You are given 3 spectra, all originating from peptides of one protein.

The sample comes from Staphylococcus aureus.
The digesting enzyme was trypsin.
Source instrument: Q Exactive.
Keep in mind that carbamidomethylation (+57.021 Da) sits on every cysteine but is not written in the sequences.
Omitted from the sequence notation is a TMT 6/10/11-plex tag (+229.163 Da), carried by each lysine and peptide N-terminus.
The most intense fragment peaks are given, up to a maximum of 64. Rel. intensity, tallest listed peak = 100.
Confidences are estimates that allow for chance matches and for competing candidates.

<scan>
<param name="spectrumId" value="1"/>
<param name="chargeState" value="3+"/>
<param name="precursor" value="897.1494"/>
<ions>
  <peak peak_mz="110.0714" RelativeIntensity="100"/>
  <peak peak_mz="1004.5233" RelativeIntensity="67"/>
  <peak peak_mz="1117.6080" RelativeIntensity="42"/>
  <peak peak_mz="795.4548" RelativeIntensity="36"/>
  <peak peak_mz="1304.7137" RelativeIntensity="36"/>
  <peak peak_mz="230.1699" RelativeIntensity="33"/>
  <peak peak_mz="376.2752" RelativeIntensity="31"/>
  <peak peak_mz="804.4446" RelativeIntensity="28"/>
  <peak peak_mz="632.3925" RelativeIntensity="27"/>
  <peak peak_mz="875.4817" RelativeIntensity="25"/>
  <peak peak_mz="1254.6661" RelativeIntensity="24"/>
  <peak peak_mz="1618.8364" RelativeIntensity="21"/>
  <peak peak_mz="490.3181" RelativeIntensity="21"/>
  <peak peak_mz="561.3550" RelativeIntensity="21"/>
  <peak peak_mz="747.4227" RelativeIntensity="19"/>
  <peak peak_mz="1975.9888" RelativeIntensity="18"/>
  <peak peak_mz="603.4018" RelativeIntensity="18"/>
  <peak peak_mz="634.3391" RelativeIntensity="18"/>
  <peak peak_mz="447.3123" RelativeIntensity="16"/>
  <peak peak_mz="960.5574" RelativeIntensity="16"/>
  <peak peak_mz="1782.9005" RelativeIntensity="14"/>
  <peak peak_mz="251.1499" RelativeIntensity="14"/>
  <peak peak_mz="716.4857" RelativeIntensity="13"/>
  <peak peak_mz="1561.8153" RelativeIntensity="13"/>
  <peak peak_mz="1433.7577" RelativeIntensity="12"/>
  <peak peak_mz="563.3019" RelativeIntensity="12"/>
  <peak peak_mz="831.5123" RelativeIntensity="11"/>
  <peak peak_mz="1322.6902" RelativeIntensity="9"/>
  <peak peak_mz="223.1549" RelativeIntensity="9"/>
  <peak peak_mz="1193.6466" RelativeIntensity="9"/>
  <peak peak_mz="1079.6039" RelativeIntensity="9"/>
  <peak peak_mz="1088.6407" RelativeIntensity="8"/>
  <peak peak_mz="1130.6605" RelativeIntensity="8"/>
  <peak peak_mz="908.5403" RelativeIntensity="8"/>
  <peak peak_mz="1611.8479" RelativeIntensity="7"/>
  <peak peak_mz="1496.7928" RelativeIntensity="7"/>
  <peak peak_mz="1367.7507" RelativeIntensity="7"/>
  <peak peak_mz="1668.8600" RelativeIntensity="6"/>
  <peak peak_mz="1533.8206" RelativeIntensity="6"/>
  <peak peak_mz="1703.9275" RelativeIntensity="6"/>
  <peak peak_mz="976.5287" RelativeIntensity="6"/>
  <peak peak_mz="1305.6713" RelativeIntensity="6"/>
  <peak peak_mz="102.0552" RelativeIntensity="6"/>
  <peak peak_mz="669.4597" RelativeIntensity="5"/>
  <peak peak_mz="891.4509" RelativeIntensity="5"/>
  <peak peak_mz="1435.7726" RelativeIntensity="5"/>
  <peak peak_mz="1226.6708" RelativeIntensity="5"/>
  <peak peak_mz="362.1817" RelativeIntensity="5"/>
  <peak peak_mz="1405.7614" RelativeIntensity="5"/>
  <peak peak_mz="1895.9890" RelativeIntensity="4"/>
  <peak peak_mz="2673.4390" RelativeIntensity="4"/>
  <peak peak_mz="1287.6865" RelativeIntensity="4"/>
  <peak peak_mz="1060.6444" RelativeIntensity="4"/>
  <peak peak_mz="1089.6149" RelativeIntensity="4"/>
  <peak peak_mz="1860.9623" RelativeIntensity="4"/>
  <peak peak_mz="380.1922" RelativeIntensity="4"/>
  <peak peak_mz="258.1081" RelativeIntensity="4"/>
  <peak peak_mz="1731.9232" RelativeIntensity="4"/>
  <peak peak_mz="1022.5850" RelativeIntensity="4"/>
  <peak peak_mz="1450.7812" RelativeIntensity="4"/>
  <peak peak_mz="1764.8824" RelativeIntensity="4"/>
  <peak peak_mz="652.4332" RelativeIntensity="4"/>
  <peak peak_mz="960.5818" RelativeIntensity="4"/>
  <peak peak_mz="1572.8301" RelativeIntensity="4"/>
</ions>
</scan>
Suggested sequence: GFEALGAEIHLENGNIYANAK
P(correct): 0.99
Fragment assignments: 102.0552 Imm-E | 110.0714 Imm-H | 223.1549 IH-CO internal | 230.1699 cleaved tag | 251.1499 IH internal | 258.1081 GAE internal | 362.1817 EIH-H2O internal | 376.2752 y(1) | 380.1922 EIH internal | 447.3123 y(2) | 561.3550 y(3) | 563.3019 b(3) | 632.3925 y(4) | 634.3391 b(4) | 747.4227 b(5) | 795.4548 y(5) | 804.4446 b(6) | 875.4817 b(7) | 891.4509 b(15)(2+) | 908.5403 y(6) | 976.5287 a(8) | 1004.5233 b(8) | 1022.5850 y(7) | 1079.6039 y(8) | 1089.6149 a(9) | 1117.6080 b(9) | 1193.6466 y(9) | 1226.6708 a(10) | 1254.6661 b(10) | 1305.6713 y(10)-NH3 | 1322.6902 y(10) | 1367.7507 b(11) | 1435.7726 y(11) | 1496.7928 b(12) | 1572.8301 y(12) | 1764.8824 b(15)-NH3

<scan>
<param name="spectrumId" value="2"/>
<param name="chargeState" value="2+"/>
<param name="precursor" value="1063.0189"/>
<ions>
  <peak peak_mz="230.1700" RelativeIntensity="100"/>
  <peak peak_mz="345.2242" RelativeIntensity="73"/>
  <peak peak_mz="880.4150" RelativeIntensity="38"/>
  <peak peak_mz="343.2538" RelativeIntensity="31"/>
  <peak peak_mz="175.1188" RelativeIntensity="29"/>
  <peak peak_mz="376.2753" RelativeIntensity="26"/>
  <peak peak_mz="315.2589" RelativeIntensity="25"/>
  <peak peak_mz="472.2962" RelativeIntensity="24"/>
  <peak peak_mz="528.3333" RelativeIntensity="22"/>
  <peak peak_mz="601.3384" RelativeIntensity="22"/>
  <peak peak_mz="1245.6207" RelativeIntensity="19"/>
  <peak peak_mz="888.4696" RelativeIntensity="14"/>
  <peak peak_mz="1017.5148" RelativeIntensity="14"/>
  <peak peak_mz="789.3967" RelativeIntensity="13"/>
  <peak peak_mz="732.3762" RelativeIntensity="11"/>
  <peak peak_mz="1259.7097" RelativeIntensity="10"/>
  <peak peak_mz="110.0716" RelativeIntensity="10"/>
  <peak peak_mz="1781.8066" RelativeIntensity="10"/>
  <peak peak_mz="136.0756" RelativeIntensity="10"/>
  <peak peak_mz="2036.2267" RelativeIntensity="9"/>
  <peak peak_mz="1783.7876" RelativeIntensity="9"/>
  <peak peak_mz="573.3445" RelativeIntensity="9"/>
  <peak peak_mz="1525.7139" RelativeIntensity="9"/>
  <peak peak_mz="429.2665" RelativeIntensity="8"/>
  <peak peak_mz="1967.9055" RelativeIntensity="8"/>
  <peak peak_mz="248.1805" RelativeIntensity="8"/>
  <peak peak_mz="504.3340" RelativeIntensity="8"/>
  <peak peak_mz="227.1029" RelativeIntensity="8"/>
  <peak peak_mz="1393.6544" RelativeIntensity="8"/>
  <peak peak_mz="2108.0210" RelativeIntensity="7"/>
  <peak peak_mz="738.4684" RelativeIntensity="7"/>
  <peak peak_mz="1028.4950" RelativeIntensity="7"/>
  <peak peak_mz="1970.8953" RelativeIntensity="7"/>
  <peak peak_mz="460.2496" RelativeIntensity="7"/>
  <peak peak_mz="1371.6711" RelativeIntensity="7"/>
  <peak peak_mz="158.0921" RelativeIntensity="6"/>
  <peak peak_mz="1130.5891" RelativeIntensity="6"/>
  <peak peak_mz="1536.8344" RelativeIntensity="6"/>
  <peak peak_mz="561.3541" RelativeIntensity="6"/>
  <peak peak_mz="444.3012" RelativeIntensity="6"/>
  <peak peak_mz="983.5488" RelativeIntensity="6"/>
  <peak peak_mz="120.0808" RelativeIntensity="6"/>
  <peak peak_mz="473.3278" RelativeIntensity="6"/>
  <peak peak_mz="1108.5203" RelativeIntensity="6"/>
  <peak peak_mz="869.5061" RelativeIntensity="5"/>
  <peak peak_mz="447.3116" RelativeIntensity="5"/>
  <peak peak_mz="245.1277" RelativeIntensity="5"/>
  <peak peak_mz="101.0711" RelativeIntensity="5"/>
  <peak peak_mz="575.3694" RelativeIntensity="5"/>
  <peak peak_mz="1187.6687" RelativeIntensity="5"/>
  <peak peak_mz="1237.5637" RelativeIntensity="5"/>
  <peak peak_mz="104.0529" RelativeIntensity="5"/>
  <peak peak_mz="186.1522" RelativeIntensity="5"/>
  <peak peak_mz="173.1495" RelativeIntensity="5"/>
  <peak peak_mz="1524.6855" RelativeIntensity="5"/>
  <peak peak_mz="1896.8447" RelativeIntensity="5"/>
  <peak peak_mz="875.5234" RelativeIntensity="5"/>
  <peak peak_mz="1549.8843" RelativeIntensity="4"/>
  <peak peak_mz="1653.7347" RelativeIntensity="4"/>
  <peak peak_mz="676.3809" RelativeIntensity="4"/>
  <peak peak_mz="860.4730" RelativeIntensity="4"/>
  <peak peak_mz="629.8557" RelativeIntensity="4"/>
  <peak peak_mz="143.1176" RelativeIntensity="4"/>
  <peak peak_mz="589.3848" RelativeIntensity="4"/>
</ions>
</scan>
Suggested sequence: LEEMGVELDYQEDGIR
P(correct): 0.99
Fragment assignments: 101.0711 Imm-Q | 104.0529 Imm-M | 136.0756 Imm-Y | 158.0921 y(1)-NH3 | 175.1188 y(1) | 230.1700 cleaved tag | 315.2589 a(1) | 343.2538 b(1) | 345.2242 y(3) | 444.3012 a(2) | 460.2496 y(4) | 472.2962 b(2) | 573.3445 a(3) | 601.3384 b(3) | 732.3762 b(4) | 789.3967 b(5) | 860.4730 a(6) | 880.4150 y(7) | 888.4696 b(6) | 1017.5148 b(7) | 1108.5203 y(9) | 1130.5891 b(8) | 1237.5637 y(10) | 1245.6207 b(9) | 1393.6544 y(12) | 1524.6855 y(13) | 1653.7347 y(14)

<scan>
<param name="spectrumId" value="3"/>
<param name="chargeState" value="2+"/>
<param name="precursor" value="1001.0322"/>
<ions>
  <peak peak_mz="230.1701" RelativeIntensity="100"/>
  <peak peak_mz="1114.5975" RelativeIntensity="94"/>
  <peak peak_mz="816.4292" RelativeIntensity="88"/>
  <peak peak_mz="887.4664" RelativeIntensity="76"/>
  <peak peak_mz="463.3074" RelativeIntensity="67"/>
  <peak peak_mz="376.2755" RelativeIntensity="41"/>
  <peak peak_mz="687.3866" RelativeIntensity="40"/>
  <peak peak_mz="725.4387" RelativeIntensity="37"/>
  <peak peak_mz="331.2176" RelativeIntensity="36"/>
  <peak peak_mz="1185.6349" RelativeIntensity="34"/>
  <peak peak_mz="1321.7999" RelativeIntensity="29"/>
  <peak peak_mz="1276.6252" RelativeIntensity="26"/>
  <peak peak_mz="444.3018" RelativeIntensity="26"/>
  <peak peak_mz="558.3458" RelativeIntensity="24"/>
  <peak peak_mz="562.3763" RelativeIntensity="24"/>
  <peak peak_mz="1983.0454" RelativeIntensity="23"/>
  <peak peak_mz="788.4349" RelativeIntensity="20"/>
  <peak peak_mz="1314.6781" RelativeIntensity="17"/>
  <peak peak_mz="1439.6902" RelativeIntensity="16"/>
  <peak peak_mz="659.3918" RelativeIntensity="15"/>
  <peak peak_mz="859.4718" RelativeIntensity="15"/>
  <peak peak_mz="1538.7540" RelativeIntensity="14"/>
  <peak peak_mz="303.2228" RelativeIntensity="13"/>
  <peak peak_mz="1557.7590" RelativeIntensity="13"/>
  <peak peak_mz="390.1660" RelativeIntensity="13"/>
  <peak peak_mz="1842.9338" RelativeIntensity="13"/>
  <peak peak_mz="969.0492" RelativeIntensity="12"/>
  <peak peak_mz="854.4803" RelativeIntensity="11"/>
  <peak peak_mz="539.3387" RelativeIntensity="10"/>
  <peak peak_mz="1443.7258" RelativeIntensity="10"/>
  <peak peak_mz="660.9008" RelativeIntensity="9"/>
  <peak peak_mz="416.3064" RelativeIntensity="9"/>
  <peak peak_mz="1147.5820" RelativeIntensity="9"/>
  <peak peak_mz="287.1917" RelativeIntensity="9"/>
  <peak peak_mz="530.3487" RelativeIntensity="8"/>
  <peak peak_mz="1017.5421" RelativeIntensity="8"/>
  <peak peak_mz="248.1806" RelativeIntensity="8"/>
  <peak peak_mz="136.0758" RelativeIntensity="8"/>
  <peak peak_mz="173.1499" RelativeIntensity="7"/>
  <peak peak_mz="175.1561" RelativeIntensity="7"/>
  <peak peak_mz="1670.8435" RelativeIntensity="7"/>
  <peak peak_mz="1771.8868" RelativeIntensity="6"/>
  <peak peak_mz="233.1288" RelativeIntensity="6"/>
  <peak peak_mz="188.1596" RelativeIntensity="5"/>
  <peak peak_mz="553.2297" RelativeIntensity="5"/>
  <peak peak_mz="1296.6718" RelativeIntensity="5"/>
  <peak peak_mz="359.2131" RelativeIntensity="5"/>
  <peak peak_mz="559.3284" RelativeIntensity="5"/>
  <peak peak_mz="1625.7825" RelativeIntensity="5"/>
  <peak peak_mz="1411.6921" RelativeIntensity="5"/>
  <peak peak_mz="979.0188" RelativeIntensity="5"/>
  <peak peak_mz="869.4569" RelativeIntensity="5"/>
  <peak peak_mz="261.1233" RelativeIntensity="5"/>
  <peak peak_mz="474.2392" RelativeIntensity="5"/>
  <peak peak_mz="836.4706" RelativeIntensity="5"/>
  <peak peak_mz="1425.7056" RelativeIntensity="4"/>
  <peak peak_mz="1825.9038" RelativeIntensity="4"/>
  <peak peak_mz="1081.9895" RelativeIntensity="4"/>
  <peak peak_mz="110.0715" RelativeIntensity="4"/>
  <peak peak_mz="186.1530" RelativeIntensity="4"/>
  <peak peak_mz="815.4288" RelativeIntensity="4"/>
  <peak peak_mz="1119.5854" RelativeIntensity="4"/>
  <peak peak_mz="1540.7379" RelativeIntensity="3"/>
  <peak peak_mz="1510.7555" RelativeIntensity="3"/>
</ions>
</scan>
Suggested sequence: TLNEEAPYEYVSK
P(correct): 0.99
Fragment assignments: 136.0758 Imm-Y | 230.1701 cleaved tag | 233.1288 PY-CO internal | 261.1233 PY internal | 303.2228 a(1) | 331.2176 b(1) | 376.2755 y(1) | 390.1660 PYE internal | 416.3064 a(2) | 444.3018 b(2) | 463.3074 y(2) | 530.3487 a(3) | 553.2297 PYEY internal | 558.3458 b(3) | 562.3763 y(3) | 659.3918 a(4) | 687.3866 b(4) | 725.4387 y(4) | 788.4349 a(5) | 816.4292 b(5) | 836.4706 y(5)-H2O | 854.4803 y(5) | 859.4718 a(6) | 869.4569 b(6)-H2O | 887.4664 b(6) | 1017.5421 y(6) | 1114.5975 y(7) | 1119.5854 a(8) | 1147.5820 b(8) | 1185.6349 y(8) | 1276.6252 b(9) | 1296.6718 y(9)-H2O | 1314.6781 y(9) | 1411.6921 a(10) | 1425.7056 y(10)-H2O | 1439.6902 b(10) | 1443.7258 y(10) | 1510.7555 a(11) | 1538.7540 b(11) | 1540.7379 y(11)-NH3 | 1557.7590 y(11) | 1625.7825 b(12) | 1670.8435 y(12)

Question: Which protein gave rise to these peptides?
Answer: UDP-N-acetylglucosamine 1-carboxyvinyltransferase 1 (murA1, Q931H5).

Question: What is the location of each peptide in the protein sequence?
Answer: TLNEEAPYEYVSK (81-93), GFEALGAEIHLENGNIYANAK (132-152), LEEMGVELDYQEDGIR (270-285).

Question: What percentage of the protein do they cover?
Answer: Covered: 50 of 421 residues = 12%.